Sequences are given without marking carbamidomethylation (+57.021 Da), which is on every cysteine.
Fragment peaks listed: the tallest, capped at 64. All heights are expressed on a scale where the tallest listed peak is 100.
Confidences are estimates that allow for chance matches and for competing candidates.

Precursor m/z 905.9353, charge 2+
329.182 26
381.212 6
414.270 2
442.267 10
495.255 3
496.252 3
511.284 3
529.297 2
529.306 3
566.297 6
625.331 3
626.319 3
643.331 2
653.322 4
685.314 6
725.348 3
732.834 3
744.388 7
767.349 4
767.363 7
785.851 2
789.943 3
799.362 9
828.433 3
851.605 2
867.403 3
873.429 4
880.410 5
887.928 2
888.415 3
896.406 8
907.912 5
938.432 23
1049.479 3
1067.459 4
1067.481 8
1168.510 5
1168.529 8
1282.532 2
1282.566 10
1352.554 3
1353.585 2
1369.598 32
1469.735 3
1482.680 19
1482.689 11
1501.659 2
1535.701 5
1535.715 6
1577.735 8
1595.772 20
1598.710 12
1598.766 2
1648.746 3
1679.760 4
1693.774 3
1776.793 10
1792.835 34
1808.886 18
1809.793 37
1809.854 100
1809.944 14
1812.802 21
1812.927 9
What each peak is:
| m/z | ion |
|---|---|
| 329.182 | b3 |
| 381.212 | y3 |
| 414.270 | a4 |
| 442.267 | b4 |
| 495.255 | y4 |
| 511.284 | b5-H2O |
| 529.297 | b5 |
| 566.297 | y5 |
| 625.331 | b6-H2O |
| 626.319 | b6-NH3 |
| 643.331 | b6 |
| 653.322 | y6 |
| 685.314 | y13++ |
| 732.834 | y14-H2O++ |
| 744.388 | b7 |
| 767.363 | y7 |
| 873.429 | b8 |
| 938.432 | y9 |
| 1049.479 | y10-H2O |
| 1067.481 | y10 |
| 1168.529 | y11 |
| 1282.566 | y12 |
| 1352.554 | y13-NH3 |
| 1369.598 | y13 |
| 1482.680 | y14 |
| 1577.735 | b15 |
| 1595.772 | y15 |
ID: SQLISNTEGNNSANFSK
Probability correct: 0.99
Mods: none; Error: +3.7 ppm; Share of listed intensity explained: 39%; Backbone bonds with an ion: 13 of 16; Neutral mass: 1809.856 Da

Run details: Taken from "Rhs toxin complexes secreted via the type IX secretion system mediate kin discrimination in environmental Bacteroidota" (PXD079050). The origin of the sample is Chryseobacterium nematophagum. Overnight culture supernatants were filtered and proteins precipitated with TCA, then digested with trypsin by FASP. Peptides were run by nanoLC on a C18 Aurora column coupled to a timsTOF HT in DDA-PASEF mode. Recorded for this sample: material: culture supernatant (secreted proteins); time: overnight culture; extract: TCA precipitation. Protease for the digest: trypsin. Instrument = timsTOF HT.